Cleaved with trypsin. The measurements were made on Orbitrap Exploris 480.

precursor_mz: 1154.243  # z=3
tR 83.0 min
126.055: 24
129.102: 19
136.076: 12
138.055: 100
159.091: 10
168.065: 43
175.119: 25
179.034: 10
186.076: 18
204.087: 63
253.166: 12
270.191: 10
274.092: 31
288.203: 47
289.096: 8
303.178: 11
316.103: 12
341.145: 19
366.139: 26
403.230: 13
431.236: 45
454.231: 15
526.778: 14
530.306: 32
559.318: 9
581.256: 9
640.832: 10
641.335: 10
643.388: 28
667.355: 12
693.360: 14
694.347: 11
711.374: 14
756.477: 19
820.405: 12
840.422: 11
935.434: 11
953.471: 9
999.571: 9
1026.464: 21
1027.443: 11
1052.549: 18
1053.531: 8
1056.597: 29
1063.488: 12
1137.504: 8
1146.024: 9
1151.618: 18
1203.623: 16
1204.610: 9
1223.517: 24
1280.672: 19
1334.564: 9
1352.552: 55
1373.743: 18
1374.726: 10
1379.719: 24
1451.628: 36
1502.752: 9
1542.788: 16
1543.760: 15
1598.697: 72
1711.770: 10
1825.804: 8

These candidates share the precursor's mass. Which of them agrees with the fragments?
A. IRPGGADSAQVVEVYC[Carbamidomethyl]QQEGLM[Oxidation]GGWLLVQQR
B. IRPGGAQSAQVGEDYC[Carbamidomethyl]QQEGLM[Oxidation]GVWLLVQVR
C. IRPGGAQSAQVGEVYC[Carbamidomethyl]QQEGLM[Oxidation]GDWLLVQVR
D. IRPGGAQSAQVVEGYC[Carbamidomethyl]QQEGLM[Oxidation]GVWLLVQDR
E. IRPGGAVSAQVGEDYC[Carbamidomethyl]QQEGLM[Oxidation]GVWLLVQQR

A: IRPGGADSAQVVEVYC[Carbamidomethyl]QQEGLM[Oxidation]GGWLLVQQR. Count of matched b and y ions: 20 for A, 2 for B, 2 for C, 2 for D and 7 for E.

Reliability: secure
Annotated peaks:
  175.119 y1
  303.178 y2
  431.236 y3
  530.306 y4
  643.388 y5
  756.477 y6
  999.571 y8
  1056.597 y9
  1203.623 y10
  1373.743 y12
  270.191 b2
  667.355 b7
  953.471 b10
  1052.549 b11
  526.778 b11++
  1151.618 b12
  1280.672 b13
  640.832 b13++
  1379.719 b14
  1542.788 b15
  253.166 b2-NH3
  136.076 imm(Y)
  159.091 imm(W)
  641.335 b13++ M+1